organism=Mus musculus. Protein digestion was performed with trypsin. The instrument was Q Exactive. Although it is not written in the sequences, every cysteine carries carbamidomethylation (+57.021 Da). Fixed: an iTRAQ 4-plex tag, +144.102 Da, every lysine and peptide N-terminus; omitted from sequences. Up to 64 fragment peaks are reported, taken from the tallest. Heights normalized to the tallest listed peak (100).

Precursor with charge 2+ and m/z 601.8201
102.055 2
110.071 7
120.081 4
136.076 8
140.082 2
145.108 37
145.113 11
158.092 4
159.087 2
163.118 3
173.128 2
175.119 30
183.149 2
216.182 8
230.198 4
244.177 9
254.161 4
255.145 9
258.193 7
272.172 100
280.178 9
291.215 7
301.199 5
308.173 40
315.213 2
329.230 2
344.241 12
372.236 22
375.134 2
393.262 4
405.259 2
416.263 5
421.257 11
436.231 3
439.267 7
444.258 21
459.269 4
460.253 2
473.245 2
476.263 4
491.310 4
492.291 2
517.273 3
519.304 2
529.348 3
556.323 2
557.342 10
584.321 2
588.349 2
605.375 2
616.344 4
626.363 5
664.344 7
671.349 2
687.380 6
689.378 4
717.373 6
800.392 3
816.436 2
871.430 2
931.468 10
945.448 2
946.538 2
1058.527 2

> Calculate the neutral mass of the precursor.
The expression (m/z − 1.00728) × 2 evaluates to 1201.626 Da.

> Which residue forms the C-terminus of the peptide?
Arginine, written R.

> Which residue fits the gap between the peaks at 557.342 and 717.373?
The gap equals 160.031 and corresponds to cysteine (C) with carbamidomethylation, which has a residue mass of 160.031.

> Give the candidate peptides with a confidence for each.
LGELCVDPR - 0.99

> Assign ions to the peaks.
* 272.172 = y2
* 145.108 = cleaved tag
* 175.119 = y1
* 444.258 = b3
* 931.468 = b7
* 557.342 = b4
* 255.145 = y2-17
* 258.193 = b1
* 717.373 = b5
* 416.263 = a3
* 230.198 = a1
* 254.161 = y2-18
* 689.378 = a5
* 158.092 = y1-17
* 529.348 = a4
* 102.055 = imm E
* 315.213 = b2
* 816.436 = b6
* 945.448 = y8
* 375.134 = int. CVD

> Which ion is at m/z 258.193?
m/z 258.193: b1, the first residue (L), charge 1+.